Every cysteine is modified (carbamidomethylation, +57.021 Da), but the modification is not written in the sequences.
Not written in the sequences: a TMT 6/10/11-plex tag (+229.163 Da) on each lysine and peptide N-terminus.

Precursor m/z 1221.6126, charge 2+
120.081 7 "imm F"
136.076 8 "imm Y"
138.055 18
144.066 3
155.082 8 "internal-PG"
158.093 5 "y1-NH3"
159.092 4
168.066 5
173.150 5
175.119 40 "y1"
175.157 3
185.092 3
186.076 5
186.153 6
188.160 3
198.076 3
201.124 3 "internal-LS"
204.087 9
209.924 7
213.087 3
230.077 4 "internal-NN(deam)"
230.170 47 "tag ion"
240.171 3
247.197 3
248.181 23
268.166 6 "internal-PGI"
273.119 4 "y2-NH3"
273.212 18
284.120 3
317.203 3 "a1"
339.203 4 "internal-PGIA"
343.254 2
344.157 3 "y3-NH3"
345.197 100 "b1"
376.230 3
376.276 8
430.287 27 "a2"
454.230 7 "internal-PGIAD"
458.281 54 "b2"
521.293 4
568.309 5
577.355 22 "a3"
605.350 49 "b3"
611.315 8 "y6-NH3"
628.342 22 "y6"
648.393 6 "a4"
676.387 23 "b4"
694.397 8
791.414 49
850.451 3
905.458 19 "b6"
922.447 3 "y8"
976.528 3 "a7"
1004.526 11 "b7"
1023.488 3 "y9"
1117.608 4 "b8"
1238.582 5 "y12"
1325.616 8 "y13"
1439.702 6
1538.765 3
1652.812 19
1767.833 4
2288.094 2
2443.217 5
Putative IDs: {"DLFANN(deam)VLSGGTTMYPGIADR": 0.90, "DLFAN(deam)NVLSGGTTMYPGIADR": 0.05}
The peaks do not settle the modification site.
Modifications: deamidation on N6 | Share of listed intensity explained: 68% | Neutral mass: 2441.211 Da | Order taken from the database: N5-N6, G10-T12, M14-Y15, P16-D20

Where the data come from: Sample details: organism: Gammarus lacustris; material: whole body; mixed conditions: heat shock (24.6 °C, 24 h), control 6 °C before and after exposition, pooled reference. Cleavage enzyme: trypsin. These spectra were measured on Q Exactive. Fragment m/z values are singly charged equivalents where a charge could be assigned, and as recorded otherwise.